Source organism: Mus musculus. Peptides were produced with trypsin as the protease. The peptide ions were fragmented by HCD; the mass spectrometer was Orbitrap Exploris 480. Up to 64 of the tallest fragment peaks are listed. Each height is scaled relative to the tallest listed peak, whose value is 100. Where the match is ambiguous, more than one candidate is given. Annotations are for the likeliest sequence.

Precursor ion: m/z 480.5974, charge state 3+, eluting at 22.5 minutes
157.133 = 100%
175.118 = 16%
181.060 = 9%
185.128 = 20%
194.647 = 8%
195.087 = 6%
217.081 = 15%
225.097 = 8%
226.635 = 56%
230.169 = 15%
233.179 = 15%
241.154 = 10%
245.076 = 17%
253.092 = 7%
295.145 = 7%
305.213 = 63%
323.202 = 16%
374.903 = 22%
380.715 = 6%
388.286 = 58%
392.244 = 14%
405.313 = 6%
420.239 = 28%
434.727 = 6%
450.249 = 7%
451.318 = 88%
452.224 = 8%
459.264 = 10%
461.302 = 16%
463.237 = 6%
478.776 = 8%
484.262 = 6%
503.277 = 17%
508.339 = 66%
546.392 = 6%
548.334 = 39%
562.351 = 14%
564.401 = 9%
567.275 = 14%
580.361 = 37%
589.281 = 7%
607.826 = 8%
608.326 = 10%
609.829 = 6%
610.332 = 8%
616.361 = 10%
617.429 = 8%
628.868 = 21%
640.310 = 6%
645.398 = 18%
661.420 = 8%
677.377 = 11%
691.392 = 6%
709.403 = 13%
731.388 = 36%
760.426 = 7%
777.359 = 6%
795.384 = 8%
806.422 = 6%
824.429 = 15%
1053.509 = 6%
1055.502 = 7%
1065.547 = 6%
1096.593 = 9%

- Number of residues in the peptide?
  Its length is 7 residues.

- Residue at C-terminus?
  Lysine (K).

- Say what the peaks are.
    451.318 y1 +K[+304.2071]
  508.339 y2 +G
  645.398 y3 +H
  323.202 y3++
  760.426 y4 +D
  380.715 y4++
  420.239 b1 +[+304.2071]-D
  567.275 b2 +M[+15.9949]
  795.384 b4 +LD
  503.277 b2-CH4SO
  616.361 b3-CH4SO
  731.388 b4-CH4SO
  392.244 a1
  459.264 precursor-CH4SO+++
  305.213 whole tag

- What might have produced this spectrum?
  * [+304.2071]-DM[+15.9949]LDHGK[+304.2071] (very strong, 99%)

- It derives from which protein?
  Kelch-like protein 40 (Klhl40, Q9D783), residues 25 to 31.

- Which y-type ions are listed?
  y1, y2, y3 and y4.

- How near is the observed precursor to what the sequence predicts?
  We calculate m/z 480.5985, so the error is -2.2 ppm.

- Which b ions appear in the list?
  b1, b2 and b4.